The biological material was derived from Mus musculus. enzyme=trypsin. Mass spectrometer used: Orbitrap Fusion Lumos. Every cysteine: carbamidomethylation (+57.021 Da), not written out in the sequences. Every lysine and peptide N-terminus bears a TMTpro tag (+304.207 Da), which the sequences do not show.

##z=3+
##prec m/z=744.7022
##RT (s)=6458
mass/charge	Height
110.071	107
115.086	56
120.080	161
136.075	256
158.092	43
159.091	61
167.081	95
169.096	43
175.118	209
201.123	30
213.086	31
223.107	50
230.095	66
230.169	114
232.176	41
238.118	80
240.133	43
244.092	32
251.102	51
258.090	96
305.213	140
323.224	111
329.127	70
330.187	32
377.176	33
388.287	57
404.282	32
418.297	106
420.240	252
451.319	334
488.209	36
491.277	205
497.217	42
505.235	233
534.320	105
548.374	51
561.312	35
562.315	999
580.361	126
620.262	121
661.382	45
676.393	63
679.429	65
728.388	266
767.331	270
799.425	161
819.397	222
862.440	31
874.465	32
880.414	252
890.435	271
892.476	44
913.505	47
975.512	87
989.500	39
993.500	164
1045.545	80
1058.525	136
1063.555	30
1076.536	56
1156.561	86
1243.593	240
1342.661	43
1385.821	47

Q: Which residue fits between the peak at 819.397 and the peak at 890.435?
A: Between the peaks lies a gap of 71.038, matching alanine (A), for which the residue mass is 71.037.

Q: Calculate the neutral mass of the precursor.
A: 2231.085 Da, found by subtracting 1.00728 from the m/z and multiplying the difference by 3.

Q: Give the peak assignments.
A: imm. F (120.080); imm. Y (136.075); y1-NH3 (158.092); internal AP (169.096); y1 (175.118); internal SY-CO (223.107); internal PC-CO (230.095); internal AAP (240.133); internal DQ (244.092); internal SY (251.102); internal PC (258.090); whole tag (305.213); internal APC (329.127); y3 (377.176); b1 (420.240); y4-NH3 (488.209); b2 (491.277); y4 (505.235); a3 (534.320); b3 (562.315); y5 (620.262); y6 (767.331); b5 (819.397); a6 (862.440); y7 (880.414); b6 (890.435); b7 (989.500); y8 (993.500); b8-H2O (1058.525); b8 (1076.536); y9 (1156.561); y10 (1243.593); y11 (1342.661)

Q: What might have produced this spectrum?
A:
1) N[Deamidated]AAPCAVSYLLFDQSDR (99%)

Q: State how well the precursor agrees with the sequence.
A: Taking 744.7024 as the calculated m/z, the error equals -0.2 ppm.